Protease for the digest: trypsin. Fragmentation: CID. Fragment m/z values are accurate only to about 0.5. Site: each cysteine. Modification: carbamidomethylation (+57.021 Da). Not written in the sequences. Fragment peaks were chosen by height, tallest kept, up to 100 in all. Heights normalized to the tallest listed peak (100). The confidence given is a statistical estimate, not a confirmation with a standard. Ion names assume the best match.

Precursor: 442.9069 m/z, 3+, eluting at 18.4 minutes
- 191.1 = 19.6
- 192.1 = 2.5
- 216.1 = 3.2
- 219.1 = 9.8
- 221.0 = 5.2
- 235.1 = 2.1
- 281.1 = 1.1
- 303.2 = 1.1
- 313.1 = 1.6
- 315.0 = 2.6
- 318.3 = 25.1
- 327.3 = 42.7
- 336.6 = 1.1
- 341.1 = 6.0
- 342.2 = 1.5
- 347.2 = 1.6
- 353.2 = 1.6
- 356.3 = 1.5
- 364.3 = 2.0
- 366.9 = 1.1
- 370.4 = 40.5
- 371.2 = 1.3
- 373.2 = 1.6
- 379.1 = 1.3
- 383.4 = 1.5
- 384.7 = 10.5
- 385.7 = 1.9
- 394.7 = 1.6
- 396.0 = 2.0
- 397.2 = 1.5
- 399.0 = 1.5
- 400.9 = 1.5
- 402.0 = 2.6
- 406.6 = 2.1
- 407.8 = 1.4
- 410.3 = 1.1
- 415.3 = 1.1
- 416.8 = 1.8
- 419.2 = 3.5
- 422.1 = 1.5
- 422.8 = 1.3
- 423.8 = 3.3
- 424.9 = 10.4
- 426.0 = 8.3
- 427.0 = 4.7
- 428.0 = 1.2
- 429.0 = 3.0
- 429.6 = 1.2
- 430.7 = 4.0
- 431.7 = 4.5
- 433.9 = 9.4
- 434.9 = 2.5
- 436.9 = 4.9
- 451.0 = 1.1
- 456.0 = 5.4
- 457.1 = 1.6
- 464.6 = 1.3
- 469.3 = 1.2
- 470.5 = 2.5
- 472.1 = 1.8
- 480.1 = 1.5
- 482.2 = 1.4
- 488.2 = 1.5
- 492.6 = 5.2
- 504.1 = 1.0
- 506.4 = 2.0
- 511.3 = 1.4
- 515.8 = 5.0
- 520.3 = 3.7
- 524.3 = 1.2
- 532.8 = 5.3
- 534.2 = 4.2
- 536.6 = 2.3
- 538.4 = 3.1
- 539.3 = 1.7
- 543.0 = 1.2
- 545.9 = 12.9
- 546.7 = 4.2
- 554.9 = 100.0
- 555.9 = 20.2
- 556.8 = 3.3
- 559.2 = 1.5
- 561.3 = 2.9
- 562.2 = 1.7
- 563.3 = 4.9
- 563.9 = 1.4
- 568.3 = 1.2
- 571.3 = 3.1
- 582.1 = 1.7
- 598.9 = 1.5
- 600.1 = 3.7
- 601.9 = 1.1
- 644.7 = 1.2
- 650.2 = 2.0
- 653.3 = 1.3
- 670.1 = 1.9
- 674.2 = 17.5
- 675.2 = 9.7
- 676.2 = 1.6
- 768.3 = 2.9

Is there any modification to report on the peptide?
No.

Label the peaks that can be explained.
| m/z | ion |
|---|---|
| 341.1 | y3 |
| 327.3 | y6++ |
| 768.3 | y7 |
| 384.7 | y7++ |
| 506.4 | y9++ |
| 554.9 | y10++ |
| 370.4 | y10+++ |
| 219.1 | b2 |
| 674.2 | b6 |
| 318.3 | y6-H2O++ |
| 545.9 | y10-H2O++ |
| 191.1 | a2 |
| 675.2 | b6 iso1 |

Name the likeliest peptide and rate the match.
{"AFPKDDPSKPPK": "98%"}

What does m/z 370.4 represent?
It is y10+++ at m/z 370.4: the last 10 residues (PKDDPSKPPK), charge 3+.